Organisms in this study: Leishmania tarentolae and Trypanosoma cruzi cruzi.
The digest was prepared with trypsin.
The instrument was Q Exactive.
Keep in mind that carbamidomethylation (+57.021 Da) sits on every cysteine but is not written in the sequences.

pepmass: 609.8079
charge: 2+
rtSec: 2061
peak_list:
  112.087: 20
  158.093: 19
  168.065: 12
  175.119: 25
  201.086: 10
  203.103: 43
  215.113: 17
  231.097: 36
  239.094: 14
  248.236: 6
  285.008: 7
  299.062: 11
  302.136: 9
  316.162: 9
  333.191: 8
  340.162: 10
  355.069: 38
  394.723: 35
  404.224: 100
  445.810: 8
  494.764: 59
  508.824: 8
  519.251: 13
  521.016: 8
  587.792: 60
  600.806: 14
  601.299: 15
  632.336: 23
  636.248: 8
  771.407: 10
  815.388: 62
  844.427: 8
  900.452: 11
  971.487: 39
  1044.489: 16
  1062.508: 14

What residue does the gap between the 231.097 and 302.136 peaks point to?
The spacing comes out at 71.039. That corresponds to alanine (A), residue mass 71.037.

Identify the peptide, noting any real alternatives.
TEAERLDATGR
Conf.: very high
Lower-ranked matches: nothing close

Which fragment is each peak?
imm(R-NH3) 112.087; y1-NH3 158.093; y1 175.119; internal EA 201.086; a2 203.103; y2-NH3 215.113; b2 231.097; b3 302.136; y3-NH3 316.162; y3 333.191; y7(2+) 394.723; y4 404.224; y9(2+) 494.764; y5 519.251; prec-H2O(2+) 600.806; prec-NH3(2+) 601.299; y6 632.336; y7-NH3 771.407; b7 815.388; y8-NH3 900.452; y9-NH3 971.487; b10 1044.489